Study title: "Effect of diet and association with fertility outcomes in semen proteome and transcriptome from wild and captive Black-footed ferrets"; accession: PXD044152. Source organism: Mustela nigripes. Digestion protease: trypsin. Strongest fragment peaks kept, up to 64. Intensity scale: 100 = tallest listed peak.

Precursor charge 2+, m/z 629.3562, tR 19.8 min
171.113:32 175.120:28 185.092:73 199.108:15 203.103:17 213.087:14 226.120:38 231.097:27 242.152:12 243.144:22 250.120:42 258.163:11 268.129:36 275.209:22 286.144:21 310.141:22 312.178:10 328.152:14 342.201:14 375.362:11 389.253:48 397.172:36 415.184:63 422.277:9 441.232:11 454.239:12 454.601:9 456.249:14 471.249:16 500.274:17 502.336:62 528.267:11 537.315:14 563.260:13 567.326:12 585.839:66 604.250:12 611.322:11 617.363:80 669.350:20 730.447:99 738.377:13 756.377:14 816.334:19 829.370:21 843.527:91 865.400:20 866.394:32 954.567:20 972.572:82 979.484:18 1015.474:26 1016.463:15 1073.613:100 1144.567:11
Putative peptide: SPTELLDINKK, very strong, 99%
Chemical formula: C55H96N14O19
Precursor mass error: +0.2 ppm
Intensity explained: 75%
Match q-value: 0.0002
Neutral mass: 1256.698 Da
Order not fixed by the main ion series: none
Assigned peaks:
- internal PT-CO, 171.11
- b2, 185.09
- internal PT, 199.11
- internal TE-CO, 203.10
- internal TE-H2O, 213.09
- internal TE, 231.10
- internal NK, 243.14
- b3-H2O, 268.13
- y2, 275.21
- b3, 286.14
- internal PTE-H2O, 310.14
- internal PTE, 328.15
- internal LLD, 342.20
- y3, 389.25
- b4-H2O, 397.17
- b4, 415.18
- internal PTEL, 441.23
- internal LDIN, 456.25
- internal ELLD, 471.25
- a5, 500.27
- y4, 502.34
- b5, 528.27
- y9++, 537.32
- y10++, 585.84
- y5, 617.36
- internal PTELLD, 669.35
- y6, 730.45
- b7-H2O, 738.38
- b7, 756.38
- y7, 843.53
- y8-H2O, 954.57
- y8, 972.57
- y9, 1073.61